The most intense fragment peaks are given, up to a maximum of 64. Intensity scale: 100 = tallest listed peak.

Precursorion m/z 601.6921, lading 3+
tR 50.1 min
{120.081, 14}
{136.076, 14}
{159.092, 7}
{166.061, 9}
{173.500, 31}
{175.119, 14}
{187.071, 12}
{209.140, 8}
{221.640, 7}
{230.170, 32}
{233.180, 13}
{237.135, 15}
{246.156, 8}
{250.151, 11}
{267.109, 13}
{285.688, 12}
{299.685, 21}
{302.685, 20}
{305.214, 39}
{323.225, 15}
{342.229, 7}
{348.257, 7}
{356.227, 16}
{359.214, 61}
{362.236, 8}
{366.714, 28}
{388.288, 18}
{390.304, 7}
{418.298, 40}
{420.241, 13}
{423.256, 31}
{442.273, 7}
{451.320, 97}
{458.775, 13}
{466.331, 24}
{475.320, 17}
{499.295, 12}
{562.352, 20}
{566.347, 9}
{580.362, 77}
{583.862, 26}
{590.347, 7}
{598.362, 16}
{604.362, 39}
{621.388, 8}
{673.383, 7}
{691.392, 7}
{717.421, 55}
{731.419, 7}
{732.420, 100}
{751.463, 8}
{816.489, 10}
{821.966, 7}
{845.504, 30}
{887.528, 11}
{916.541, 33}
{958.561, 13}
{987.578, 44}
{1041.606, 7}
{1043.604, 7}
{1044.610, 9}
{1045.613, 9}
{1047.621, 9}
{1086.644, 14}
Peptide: (tmtpro)-LGEQLAAVHEK(tmtpro)
How sure: confident, 99%
Modifications: a TMTpro tag on the N-terminus and a TMTpro tag on K11
Elemental formula: C68[13C]14H137N17[15N]4O23
Calculated monoisotopic mass: 1802.0547 Da
Error: -0.1 ppm
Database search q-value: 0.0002
From protein: Utrophin (Utrn, G3V7L1)
Measured neutral mass: 1802.054 Da
What each peak is:
- 187.071: int GE
- 209.140: int VH-28
- 237.135: int VH
- 267.109: int HE
- 305.214: intact tag
- 359.214: y3^2
- 390.304: a1
- 418.298: b1
- 451.320: y1
- 475.320: b2
- 562.352: y2-18
- 580.362: y2
- 604.362: b3
- 717.421: y3
- 732.420: b4
- 816.489: y4
- 845.504: b5
- 887.528: y5
- 916.541: b6
- 958.561: y6
- 987.578: b7
- 1086.644: b8

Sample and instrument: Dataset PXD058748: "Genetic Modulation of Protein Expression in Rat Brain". This sample is of Rattus norvegicus origin. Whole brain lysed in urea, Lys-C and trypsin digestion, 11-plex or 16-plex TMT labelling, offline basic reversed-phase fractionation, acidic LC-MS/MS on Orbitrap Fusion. Sample conditions: material: whole brain. The proteins underwent trypsin digestion. Precursors were fragmented using HCD; instrument: Orbitrap Fusion.